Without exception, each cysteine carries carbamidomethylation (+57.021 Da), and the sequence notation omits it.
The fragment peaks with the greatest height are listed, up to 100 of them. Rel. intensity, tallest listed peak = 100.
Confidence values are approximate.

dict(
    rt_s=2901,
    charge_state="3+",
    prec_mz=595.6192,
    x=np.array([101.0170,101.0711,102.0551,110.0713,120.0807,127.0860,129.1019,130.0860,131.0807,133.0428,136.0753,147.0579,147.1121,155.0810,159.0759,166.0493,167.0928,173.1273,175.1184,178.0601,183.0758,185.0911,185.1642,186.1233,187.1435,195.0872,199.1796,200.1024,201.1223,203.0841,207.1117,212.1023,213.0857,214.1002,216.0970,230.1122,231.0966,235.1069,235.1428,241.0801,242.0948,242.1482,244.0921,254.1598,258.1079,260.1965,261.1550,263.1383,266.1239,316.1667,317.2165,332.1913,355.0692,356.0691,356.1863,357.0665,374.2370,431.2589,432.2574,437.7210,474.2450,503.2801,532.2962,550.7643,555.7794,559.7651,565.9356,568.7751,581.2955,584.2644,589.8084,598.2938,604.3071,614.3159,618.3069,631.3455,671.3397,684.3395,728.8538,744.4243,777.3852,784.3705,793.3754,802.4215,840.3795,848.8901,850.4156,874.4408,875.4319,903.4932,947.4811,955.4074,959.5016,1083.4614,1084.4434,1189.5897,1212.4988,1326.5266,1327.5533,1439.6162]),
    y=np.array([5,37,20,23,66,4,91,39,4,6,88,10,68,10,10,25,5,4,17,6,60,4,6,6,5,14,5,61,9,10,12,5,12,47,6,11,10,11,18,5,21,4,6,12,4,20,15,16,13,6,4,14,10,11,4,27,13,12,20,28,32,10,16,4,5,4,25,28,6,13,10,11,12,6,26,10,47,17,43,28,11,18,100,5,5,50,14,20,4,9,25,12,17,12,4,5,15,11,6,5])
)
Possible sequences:
#1 AQEDYDRYIQENLK (confidence 99%)
Formula: C77H117N21O28
Explained intensity: 46%
Protein: Enkurin (ENKUR, Q8TC29)
Position in protein: 168-181
Species: Homo sapiens
Fragment matches: 147.11 y(1) +K, 260.20 y(2) +L, 374.24 y(3) +N, 503.28 y(4) +E, 744.42 y(6) +IQ, 532.30 y(8)^2 +RY, 589.81 y(9)^2 +D, 671.34 y(10)^2 +Y, 728.85 y(11)^2 +D, 793.38 y(12)^2 +E, 200.10 b(2) +AQ, 129.10 y(1)-H2O, 130.09 y(1)-NH3, 614.32 y(5)-NH3, 581.30 y(9)-NH3^2, 784.37 y(12)-H2O^2, 848.89 y(13)-NH3^2, 183.08 b(2)-NH3, 101.07 imm(Q), 102.06 imm(E), 136.08 imm(Y)

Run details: The sample originates from Homo sapiens. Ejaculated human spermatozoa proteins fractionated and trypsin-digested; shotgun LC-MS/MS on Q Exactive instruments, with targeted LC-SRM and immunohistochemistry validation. The sample: material: ejaculated spermatozoa. Proteolysis: trypsin. Fragmented using HCD.